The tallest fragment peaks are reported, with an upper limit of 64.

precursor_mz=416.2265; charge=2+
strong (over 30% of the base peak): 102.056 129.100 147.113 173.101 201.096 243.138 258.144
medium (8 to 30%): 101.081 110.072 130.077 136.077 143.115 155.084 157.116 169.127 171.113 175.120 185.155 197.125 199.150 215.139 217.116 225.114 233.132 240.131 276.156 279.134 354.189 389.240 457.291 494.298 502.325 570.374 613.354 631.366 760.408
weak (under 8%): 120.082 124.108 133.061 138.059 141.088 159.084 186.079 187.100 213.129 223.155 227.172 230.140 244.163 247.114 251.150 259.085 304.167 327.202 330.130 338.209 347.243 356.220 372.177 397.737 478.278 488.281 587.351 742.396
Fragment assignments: 147.113 [y1 +K], 276.156 [y2 +E], 389.240 [y3 +L], 502.325 [y4 +L], 631.366 [y5 +E], 760.408 [y6 +E], 330.130 [b3 +AEE], 258.144 [y2-18], 613.354 [y5-18], 742.396 [y6-18], 102.056 [imm E]
Suggested sequence: AEELLEK (prob. 0.99)
Mods: none
Calculated monoisotopic mass: 830.4385 Da
Error: -0.1 ppm
Intensity explained: 25%
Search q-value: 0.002
Neutral mass: 830.438 Da
Residues the ladder does not order: none

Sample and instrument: Species sampled: Solanum tuberosum. Sample details: material: tuber tissue. The protease used was trypsin. Instrument for these spectra: Q Exactive.